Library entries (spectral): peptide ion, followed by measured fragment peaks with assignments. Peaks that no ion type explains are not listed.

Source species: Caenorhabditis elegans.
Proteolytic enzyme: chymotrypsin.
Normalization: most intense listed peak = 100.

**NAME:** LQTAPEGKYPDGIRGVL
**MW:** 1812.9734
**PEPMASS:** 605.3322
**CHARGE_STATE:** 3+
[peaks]
    mz[186.124] = 9 (internal-GK)
    mz[199.108] = 10 (internal-PE-28)
    mz[225.124] = 12 (b2-17)
    mz[227.103] = 17 (internal-PE)
    mz[242.150] = 24 (b2)
    mz[270.145] = 7 (internal-TAP)
    mz[284.125] = 10 (internal-PEG)
    mz[325.188] = 9 (b3-18)
    mz[343.198] = 7 (b3)
    mz[412.220] = 21 (internal-PEGK)
    mz[575.283] = 13 (internal-PEGKY)
    mz[614.400] = 40 (y6)
    mz[729.426] = 11 (y7)
    mz[826.480] = 100 (y8)
    mz[989.543] = 46 (y9)
    mz[1117.637] = 5 (y10)
    mz[1174.660] = 26 (y11)
    mz[1303.703] = 11 (y12)
    mz[1400.757] = 46 (y13)
    mz[1471.794] = 8 (y14)
    mz[1572.843] = 5 (y15)
Probability: 99%

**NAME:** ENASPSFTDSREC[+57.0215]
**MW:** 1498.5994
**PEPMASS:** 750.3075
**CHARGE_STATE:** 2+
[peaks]
    mz[159.076] = 3 (internal-AS)
    mz[185.092] = 7 (internal-SP)
    mz[216.098] = 3 (a2)
    mz[226.082] = 16 (b2-18)
    mz[244.093] = 21 (b2)
    mz[290.081] = 3 (y2-18)
    mz[297.120] = 14 (b3-18)
    mz[315.130] = 9 (b3)
    mz[384.153] = 4 (y6(2+))
    mz[548.239] = 3 (internal-PSFTD)
    mz[549.732] = 5 (y9(2+))
    mz[551.226] = 38 (y4)
    mz[666.251] = 7 (y5)
    mz[767.301] = 18 (y6)
    mz[896.365] = 3 (y7-18)
    mz[914.369] = 18 (y7)
    mz[1001.401] = 26 (y8)
    mz[1080.444] = 8 (y9-18)
    mz[1098.454] = 100 (y9)
    mz[1185.485] = 19 (y10)
    mz[1256.525] = 9 (y11)
Probability: 99%